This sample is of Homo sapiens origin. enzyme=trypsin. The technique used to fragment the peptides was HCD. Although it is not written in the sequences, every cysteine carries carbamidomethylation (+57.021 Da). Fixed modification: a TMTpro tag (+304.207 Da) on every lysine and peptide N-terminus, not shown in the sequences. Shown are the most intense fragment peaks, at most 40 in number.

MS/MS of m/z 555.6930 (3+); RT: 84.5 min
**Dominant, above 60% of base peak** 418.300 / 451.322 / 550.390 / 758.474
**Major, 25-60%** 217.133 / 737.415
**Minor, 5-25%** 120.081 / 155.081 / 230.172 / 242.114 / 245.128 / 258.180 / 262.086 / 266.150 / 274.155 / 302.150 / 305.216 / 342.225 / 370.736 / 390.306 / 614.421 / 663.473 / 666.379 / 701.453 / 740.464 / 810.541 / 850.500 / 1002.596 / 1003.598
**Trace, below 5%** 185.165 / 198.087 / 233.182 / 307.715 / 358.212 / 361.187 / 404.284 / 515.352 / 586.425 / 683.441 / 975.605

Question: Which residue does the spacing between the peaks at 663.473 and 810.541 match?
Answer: The two peaks differ by 147.068; this matches phenylalanine (F), residue mass 147.068.

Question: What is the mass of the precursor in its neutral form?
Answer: 1664.057 Da. Working: subtract the proton mass 1.00728 from the m/z, then multiply by 3.

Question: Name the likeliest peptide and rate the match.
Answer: IPVSGPFLVK (prob. 0.99)

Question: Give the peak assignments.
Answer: 120.081 = imm F, 155.081 = internal-GP, 217.133 = internal-PF-CO, 242.114 = internal-SGP, 245.128 = internal-PF, 302.150 = internal-GPF, 305.216 = tag ion, 358.212 = internal-PFL, 390.306 = a1, 418.300 = b1, 451.322 = y1, 515.352 = b2, 550.390 = y2, 586.425 = a3, 614.421 = b3, 663.473 = y3, 683.441 = b4-H2O, 701.453 = b4, 740.464 = b5-H2O, 758.474 = b5, 810.541 = y4, 1002.596 = b7

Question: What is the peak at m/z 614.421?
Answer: The ion b3 gives the peak at m/z 614.421; it corresponds to the first 3 residues (IPV), charge 1+.

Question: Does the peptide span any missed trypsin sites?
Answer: No missed cleavages.